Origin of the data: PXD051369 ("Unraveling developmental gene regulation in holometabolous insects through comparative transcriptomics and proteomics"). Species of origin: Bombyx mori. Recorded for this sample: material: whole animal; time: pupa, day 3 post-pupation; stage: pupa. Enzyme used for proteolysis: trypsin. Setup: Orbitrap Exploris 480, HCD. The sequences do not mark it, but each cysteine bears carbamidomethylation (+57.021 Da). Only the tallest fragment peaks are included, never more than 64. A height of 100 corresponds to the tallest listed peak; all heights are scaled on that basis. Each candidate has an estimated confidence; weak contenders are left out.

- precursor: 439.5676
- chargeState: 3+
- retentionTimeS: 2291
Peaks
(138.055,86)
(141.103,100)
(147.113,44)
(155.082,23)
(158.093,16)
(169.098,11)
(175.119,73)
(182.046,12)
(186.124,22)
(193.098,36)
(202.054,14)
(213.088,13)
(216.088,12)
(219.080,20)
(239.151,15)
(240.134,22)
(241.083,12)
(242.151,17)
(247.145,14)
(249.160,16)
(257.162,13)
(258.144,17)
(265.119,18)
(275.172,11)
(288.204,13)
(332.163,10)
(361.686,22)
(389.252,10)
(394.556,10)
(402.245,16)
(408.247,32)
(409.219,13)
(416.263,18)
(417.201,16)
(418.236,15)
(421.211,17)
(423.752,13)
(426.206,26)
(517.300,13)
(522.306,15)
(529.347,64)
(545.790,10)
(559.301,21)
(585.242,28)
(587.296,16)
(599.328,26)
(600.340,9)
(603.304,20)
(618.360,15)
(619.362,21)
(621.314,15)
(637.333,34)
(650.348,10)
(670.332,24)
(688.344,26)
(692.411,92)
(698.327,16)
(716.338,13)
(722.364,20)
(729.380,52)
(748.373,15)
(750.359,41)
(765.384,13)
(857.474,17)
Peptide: AM(+15.99)LQKPDLEQK (fairly high, 90%)
Modifications: oxidation on M2; Cleavages seen: 7 of 10; Species: Bombyx mori
Peak assignments: 147.113 = y1 | 275.172 = y2 | 517.300 = y4 | 729.380 = y6 | 857.474 = y7 | 219.080 = b2 | 332.163 = b3 | 257.162 = y2-H2O | 258.144 = y2-NH3 | 155.082 = b2-CH4SO | 418.236 = parent-CH4SO+++